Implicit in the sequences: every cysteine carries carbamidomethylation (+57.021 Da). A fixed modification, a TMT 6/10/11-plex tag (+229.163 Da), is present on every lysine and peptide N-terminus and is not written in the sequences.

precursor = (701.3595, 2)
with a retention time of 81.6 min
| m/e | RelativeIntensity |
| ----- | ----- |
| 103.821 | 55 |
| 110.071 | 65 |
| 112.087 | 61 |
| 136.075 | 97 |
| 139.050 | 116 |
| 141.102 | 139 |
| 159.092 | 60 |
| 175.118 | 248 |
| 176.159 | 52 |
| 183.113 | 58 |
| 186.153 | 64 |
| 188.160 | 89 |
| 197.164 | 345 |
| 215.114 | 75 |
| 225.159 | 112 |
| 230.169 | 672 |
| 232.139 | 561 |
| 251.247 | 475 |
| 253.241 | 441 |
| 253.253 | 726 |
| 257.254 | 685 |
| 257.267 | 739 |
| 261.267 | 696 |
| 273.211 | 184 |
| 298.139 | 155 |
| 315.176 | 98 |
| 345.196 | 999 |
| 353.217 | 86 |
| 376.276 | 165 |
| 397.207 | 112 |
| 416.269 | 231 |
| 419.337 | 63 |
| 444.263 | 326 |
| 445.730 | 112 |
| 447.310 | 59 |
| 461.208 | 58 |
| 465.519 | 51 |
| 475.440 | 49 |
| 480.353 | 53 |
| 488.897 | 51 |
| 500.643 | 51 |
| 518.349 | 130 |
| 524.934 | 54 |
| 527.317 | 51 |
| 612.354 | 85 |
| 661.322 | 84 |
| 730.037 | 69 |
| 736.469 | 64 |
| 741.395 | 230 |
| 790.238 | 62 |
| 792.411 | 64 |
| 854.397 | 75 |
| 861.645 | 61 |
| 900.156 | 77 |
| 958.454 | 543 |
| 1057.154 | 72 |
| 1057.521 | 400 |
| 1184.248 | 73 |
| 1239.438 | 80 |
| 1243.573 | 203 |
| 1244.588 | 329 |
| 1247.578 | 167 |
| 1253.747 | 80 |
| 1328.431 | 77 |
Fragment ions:
175.12 → y1 +R
232.14 → y2 +G
461.21 → y5 +GGD
661.32 → y7 +VT
958.45 → y10 +PAE
1057.52 → y11 +V
345.20 → b1 +D
444.26 → b2 +V
612.35 → b4 +PA
741.40 → b5 +E
215.11 → y2-NH3
416.27 → a2
298.14 → int PAE
397.21 → int VPAE
112.09 → Imm-R-NH3
230.17 → cleaved tag
Possible identities:
- DVPAEVTGGDGR [very strong, 99%]
Molecular formula: C55[13C]4H97N16[15N]O22; Theoretical neutral mass: 1400.7099 Da; Matched intensity: 38%; Backbone bonds with an ion: 7 of 11; Measured neutral mass: 1400.704 Da

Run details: Sample source (organism): Mytilus galloprovincialis. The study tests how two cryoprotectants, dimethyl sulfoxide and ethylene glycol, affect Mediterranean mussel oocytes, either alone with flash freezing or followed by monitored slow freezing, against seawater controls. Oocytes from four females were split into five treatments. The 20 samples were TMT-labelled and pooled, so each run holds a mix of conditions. Experimental condition: material: oocytes; multiplexed conditions: seawater control, DMSO 1.5 M, ethylene glycol 1.5 M, each cryoprotectant with flash freezing or monitored slow freezing; fraction: 1. Digestion was done with trypsin. Measured on LTQ Orbitrap Elite.